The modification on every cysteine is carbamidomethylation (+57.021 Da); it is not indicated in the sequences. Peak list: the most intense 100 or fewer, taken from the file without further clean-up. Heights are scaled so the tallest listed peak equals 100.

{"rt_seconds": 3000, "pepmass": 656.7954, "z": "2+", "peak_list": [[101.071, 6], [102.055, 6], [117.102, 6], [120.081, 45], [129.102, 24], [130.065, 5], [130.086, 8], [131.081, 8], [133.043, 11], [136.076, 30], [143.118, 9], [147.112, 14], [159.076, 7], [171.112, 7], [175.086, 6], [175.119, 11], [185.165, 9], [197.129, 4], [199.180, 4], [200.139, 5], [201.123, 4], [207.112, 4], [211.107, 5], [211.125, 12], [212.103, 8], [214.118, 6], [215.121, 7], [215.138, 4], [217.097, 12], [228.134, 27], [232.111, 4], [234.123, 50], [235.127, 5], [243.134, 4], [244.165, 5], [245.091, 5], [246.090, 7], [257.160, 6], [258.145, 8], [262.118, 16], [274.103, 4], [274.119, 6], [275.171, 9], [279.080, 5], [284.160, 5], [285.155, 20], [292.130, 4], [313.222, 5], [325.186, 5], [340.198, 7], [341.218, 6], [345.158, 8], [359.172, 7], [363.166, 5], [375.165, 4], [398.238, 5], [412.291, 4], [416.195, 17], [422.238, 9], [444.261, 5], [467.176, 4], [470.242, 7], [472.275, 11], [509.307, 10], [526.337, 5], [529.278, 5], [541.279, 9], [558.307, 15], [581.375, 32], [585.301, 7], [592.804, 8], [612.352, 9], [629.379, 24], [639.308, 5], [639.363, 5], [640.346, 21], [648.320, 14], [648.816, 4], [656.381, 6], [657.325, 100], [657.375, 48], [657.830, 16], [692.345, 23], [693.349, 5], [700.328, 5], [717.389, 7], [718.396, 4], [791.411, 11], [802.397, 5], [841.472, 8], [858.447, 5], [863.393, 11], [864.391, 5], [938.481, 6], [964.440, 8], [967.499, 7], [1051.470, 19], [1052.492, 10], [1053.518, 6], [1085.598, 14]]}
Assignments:
101.07 → Imm-Q
120.08 → Imm-F
129.10 → y1-H2O
130.09 → y1-NH3
136.08 → Imm-Y
147.11 → y1
234.12 → a2
235.13 → a2 M+1
245.09 → b2-NH3
257.16 → y2-H2O
258.15 → y2-NH3
262.12 → b2
275.17 → y2
422.24 → y3
467.18 → internal STYD
585.30 → y4
700.33 → y5
863.39 → y6
864.39 → y6 M+1
964.44 → y7
1051.47 → y8
Proposed peptide: NFSTYDYFQK (0.99)
Theoretical neutral mass: 1311.5772 Da
Mass error: -0.7 ppm
Share of listed intensity explained: 27%
Cleavages seen: 8 of 9
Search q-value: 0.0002
From protein: Uncharacterized protein LOC116305597 (LOC116305597, A0A6P8IWC7)
Position in protein: 122-131
Precursor neutral mass: 1311.576 Da
Order taken from the database: N1-F2

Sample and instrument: Source organism: Actinia fragacea. Proteins were subjected to digestion with trypsin. Mass spectrometer: Q Exactive HF.